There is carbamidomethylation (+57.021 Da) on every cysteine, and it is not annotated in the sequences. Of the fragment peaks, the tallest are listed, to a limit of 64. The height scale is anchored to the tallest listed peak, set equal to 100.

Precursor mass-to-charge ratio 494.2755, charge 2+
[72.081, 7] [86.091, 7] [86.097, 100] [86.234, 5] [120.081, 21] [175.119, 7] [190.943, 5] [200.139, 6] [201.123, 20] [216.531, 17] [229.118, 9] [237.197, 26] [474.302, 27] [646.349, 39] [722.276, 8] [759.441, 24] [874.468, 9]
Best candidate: IDIGDISVR - very high
Mods: none | Elemental formula: C42H74N12O15 | Monoisotopic mass: 986.5397 Da | Precursor error: -3.2 ppm | Matched intensity: 72% | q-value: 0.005 | Neutral mass: 986.536 Da | Order not fixed by the main ion series: G4-D5, I6-V8
Peak identities: 175.12 (y1), 474.30 (y4), 646.35 (y6), 759.44 (y7), 874.47 (y8), 229.12 (b2), 201.12 (a2), 72.08 (imm V), 86.10 (imm L/I)

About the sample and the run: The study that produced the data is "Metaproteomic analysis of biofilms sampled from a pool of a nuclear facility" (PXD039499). Recorded for this sample: organism: biofilm bacterial community (Sphingomonas, Caulobacter, Acidovorax); material: biofilm scraped from pool wall; setting: storage pool for radioactive materials in a nuclear facility. Protease for the digest: trypsin. MS instrument: Q Exactive HF.